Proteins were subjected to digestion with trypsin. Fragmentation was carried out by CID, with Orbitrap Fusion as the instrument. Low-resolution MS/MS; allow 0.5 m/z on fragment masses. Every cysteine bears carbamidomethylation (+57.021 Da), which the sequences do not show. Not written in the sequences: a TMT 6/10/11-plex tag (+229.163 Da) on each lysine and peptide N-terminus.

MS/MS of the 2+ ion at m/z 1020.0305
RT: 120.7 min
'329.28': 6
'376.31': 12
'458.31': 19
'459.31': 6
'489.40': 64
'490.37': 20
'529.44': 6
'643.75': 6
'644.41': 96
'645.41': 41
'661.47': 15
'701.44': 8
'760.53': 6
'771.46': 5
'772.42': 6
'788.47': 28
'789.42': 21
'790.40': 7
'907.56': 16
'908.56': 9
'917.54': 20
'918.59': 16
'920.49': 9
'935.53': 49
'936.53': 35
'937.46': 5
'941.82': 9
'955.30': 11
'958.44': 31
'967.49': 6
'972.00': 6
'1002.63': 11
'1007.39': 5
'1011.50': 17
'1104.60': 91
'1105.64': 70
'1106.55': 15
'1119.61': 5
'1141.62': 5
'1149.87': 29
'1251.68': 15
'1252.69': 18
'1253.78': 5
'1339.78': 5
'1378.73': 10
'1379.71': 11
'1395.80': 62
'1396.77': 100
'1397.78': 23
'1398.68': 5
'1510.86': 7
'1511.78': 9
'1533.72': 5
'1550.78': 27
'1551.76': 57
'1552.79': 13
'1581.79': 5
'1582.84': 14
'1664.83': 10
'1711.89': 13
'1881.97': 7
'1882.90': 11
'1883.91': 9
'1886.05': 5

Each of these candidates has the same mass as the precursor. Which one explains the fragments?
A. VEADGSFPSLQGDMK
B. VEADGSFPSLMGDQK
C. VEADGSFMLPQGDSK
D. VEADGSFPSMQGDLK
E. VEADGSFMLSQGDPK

D fits best. Compare the matched b and y ions: 16 for A, 16 for B, 13 for C, 21 for D and 14 for E.

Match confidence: 0.99
Interpreted peaks: 329.28 -> b1 | 376.31 -> y1 | 458.31 -> b2 | 459.31 -> b2 13C | 489.40 -> y2 | 490.37 -> y2 13C | 529.44 -> b3 | 644.41 -> b4 | 645.41 -> b4 13C | 661.47 -> y4 | 701.44 -> b5 | 760.53 -> a6 | 772.42 -> y5-NH3 | 788.47 -> b6 | 907.56 -> a7 | 917.54 -> b7-H2O | 920.49 -> y6 | 935.53 -> b7 | 936.53 -> b7 13C | 1104.60 -> y8 | 1105.64 -> y8 13C | 1119.61 -> b9 | 1251.68 -> y9 | 1378.73 -> b11 | 1395.80 -> y11 | 1510.86 -> y12 | 1533.72 -> b13-NH3 | 1550.78 -> b13 | 1581.79 -> y13